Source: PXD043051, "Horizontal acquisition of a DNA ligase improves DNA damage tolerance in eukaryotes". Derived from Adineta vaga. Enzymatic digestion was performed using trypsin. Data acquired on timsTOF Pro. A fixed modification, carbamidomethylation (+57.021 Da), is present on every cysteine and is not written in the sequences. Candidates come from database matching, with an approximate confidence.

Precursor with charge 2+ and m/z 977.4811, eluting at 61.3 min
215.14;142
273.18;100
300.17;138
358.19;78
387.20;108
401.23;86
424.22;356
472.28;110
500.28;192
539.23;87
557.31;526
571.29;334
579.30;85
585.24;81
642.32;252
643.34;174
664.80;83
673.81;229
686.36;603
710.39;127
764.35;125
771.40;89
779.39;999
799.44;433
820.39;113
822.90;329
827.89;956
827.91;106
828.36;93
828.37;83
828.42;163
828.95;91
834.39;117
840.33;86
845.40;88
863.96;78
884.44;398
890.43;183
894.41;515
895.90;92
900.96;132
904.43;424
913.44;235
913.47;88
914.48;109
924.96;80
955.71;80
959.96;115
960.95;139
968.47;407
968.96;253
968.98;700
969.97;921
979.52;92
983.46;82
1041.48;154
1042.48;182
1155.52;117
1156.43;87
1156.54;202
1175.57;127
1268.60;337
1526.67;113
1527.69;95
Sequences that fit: {"WLKEELNFDHAFNYK": "99%"}
Modifications: none
Order taken from the database: none
Assigned peaks:
424.22: y3+
571.29: y4+
642.32: y5+
779.39: y6+
894.41: y7+
1041.48: y8+
1155.52: y9+
1268.60: y10+
1526.67: y12+
827.89: y13++
884.44: y14++
300.17: b2+
557.31: b4+
686.36: b5+
799.44: b6+
913.47: b7+
1175.57: b9+
822.90: b13++
904.43: b14++
895.90: b14-NH3++
968.47: precursor-H2O++
968.96: precursor-NH3++
968.98: precursor-H2O++ 13C
1042.48: y8+ 13C